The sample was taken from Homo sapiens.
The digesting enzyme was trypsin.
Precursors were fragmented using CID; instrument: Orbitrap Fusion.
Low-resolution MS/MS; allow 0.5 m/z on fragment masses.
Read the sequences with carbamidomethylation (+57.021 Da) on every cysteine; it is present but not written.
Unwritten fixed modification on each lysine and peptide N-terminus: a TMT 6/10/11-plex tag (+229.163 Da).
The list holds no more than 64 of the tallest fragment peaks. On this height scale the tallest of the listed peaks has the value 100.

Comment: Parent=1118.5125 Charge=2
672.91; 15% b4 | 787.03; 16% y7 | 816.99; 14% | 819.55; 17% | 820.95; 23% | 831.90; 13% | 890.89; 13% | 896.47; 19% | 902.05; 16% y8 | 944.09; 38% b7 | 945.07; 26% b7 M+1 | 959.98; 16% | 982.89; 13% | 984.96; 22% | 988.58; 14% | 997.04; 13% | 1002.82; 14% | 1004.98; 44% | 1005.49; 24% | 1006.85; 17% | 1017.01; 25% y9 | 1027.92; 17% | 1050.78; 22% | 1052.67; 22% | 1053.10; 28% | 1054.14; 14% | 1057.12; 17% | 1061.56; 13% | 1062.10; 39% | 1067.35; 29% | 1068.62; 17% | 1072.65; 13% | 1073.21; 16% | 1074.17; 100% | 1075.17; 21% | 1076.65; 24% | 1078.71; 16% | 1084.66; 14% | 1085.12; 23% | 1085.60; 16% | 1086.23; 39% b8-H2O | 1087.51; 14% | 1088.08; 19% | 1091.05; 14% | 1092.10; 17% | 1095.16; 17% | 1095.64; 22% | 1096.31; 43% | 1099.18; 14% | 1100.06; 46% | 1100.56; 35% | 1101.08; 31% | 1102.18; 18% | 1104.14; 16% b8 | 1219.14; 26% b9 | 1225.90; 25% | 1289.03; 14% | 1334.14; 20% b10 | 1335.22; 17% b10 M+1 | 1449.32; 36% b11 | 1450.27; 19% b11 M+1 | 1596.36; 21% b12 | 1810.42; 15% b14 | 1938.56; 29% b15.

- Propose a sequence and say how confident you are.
  1. AGEWGTICDDDFTLQAAH [0.98]

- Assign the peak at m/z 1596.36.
  The ion observed at m/z 1596.36 is b12. It represents the first 12 residues (AGEWGTICDDDF), charge 1+.

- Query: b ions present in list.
  b4, b7, b8, b9, b10, b11, b12, b14 and b15.